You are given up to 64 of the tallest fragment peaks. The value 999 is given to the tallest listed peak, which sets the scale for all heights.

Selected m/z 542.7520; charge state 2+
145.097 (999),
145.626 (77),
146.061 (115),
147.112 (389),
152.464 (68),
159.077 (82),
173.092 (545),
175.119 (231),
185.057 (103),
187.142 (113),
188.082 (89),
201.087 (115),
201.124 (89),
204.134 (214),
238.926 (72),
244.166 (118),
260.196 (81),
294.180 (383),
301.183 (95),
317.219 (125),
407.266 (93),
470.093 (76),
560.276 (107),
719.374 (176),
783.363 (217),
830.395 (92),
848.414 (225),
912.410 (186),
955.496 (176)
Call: TAEDM[Oxidation]NLFK
Conf.: near certain
Mods: oxidation on M5
Elemental formula: C46H73N11O17S
Calculated mass: 1083.4907 Da
Matched intensity: 61%
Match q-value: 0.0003
From protein: Acyl-CoA 6-desaturase (FADS2, O95864)
Position in protein: 119-127
Precursor neutral mass: 1083.489 Da
Annotated peaks: a2 at 145.097, b2 at 173.092, y1 at 147.112, y2 at 294.180, y7-CH4SO at 848.414, y6 at 783.363, y7 at 912.410, y6-CH4SO at 719.374, AE internal at 201.087, y3 at 407.266

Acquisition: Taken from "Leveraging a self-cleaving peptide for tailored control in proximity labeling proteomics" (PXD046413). Sample organism: Homo sapiens. The sample: material: cells; extract: streptavidin pull-down of biotinylated proteins. Digest: trypsin. The mass spectrometer was Q Exactive HF. Fragments with a clear isotope pattern were recalculated as singly charged ions.